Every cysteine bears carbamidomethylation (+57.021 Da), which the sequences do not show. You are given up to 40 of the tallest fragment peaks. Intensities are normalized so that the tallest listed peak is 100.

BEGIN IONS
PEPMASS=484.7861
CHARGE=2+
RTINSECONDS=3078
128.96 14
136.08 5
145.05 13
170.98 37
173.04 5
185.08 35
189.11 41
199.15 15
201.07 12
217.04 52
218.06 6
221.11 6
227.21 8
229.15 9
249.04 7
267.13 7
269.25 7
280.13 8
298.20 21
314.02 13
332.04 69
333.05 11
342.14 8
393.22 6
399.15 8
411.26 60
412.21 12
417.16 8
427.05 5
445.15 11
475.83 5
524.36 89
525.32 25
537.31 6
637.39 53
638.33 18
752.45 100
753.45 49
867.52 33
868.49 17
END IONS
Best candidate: TDDLLLIR(+10.01)
Match confidence: confident, 99%
Calculated mass: 967.5578 Da
Mass error: -0.1 ppm
Share of listed intensity explained: 82%
Backbone bonds with an ion: 7 of 7
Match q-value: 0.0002
Peak annotations:
y6	752.45
y4	524.36
b3	332.04
y3	411.26
y5	637.39
b2	217.04
y6 isotope	753.45
a2	189.11
y1	185.08
y7	867.52
y4 isotope	525.32
y2	298.20
y5 isotope	638.33
y7 isotope	868.49
b2-18	199.15
b3-18	314.02
y3 isotope	412.21
b4	445.15
a4	417.16
y2-18	280.13
y3-18	393.22
b4-18	427.05
precursor-18^2+	475.83

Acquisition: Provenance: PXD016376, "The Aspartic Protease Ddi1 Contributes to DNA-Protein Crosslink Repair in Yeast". organism=Saccharomyces cerevisiae. Enzyme used for proteolysis: trypsin. Fragment spectra were generated by HCD and measured on Orbitrap Fusion. Fragment tolerance: 0.5 m/z.